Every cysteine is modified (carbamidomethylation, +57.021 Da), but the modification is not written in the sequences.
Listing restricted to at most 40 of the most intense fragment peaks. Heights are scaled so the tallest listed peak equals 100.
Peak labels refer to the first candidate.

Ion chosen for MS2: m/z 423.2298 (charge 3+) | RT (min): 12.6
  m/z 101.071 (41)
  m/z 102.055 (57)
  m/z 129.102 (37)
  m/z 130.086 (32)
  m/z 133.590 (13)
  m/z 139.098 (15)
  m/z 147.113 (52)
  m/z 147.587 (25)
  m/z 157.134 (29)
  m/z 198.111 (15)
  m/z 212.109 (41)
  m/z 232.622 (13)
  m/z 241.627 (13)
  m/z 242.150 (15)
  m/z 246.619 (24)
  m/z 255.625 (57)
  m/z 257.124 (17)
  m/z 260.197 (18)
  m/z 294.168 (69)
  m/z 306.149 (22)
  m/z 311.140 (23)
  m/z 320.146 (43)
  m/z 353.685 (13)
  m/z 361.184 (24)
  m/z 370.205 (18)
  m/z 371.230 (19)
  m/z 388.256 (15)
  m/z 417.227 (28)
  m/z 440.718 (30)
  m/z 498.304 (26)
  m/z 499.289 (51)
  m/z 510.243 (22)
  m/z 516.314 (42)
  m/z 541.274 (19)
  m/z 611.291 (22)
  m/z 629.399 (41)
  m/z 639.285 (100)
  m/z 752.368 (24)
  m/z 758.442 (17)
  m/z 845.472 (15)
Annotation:
147.113,y1+ +K
260.197,y2+ +I
388.256,y3+ +Q
516.314,y4+ +Q
629.399,y5+ +I
758.442,y6+ +E
845.472,y7+ +S
294.168,b2+ +RH
147.587,b2++
212.109,b3++ +E
510.243,b4+ +S
255.625,b4++
639.285,b5+ +E
320.146,b5++
752.368,b6+ +I
440.718,b7++ +Q
129.102,y1-H2O+
130.086,y1-NH3+
371.230,y3-NH3+
498.304,y4-H2O+
499.289,y4-NH3+
246.619,b4-H2O++
311.140,b5-H2O++
611.291,a5+
417.227,prec-H2O+++
242.150,internal IQ
257.124,internal QQ
101.071,immonium Q
102.055,immonium E
Assignment: RHESEIQQIK (0.99)
Mods: none
Chemical formula: C53H90N18O18
Share of listed intensity explained: 84%
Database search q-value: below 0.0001
Protein match: Eukaryotic translation initiation factor 3 subunit A (NEZAVI_LOCUS12718, A0A9P0HMB6)
Protein's organism: Nezara viridula

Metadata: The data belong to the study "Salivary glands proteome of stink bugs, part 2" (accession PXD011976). In terms of species, the sample is from Nezara viridula. The sample: material: salivary glands; sex and stage: mature female; extract: soluble protein extract, trypsin digest. Protease used: trypsin. Analysis was carried out on Q Exactive Plus.